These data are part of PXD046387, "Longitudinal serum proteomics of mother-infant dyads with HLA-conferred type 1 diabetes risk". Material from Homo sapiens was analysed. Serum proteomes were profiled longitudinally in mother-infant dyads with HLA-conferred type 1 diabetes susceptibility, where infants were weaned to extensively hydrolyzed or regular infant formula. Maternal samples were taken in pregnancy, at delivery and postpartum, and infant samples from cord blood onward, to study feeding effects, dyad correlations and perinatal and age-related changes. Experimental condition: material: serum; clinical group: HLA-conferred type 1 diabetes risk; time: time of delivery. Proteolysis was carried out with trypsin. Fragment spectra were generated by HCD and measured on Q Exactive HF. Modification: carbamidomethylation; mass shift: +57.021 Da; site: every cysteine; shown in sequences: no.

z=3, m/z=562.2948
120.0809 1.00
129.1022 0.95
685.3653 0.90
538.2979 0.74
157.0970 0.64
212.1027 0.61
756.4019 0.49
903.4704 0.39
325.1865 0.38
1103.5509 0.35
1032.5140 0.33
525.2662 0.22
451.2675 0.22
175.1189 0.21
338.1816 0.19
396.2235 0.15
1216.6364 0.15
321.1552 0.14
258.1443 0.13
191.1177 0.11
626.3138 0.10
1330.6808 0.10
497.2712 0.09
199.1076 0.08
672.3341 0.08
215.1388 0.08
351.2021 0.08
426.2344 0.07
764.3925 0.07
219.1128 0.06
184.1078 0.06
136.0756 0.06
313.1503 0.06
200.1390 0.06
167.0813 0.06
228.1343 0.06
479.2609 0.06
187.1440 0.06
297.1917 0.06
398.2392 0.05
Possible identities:
1. [Carbamyl]-ITPNLAEFAFSLYR (85%)
Modified residues: carbamylation on the N-terminus | Formula: C79H117N19O22 | Monoisotopic mass: 1683.8621 Da | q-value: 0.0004 | From protein: Alpha-1-antitrypsin (SERPINA1, P01009) | Organism: Homo sapiens | Neutral mass: 1683.863 Da
What each peak is: 120.0809 is immonium F | 129.1022 is a1 | 685.3653 is y5 | 538.2979 is y4 | 157.0970 is b1 | 212.1027 is internal-PN | 756.4019 is y6 | 903.4704 is y7 | 325.1865 is internal-PNL | 1103.5509 is y9 | 1032.5140 is y8 | 525.2662 is internal-PNLAE | 451.2675 is y3 | 175.1189 is y1 | 338.1816 is y2 | 396.2235 is internal-PNLA | 1216.6364 is y10 | 321.1552 is y2-17 | 258.1443 is b2 | 191.1177 is internal-FA-28 | 1330.6808 is y11 | 199.1076 is internal-TP | 672.3341 is internal-PNLAEF | 426.2344 is internal-TPNL | 764.3925 is b7-18 | 219.1128 is internal-FA | 184.1078 is internal-PN-28 | 136.0756 is immonium Y | 313.1503 is internal-TPN | 200.1390 is internal-NL-28 | 228.1343 is internal-NL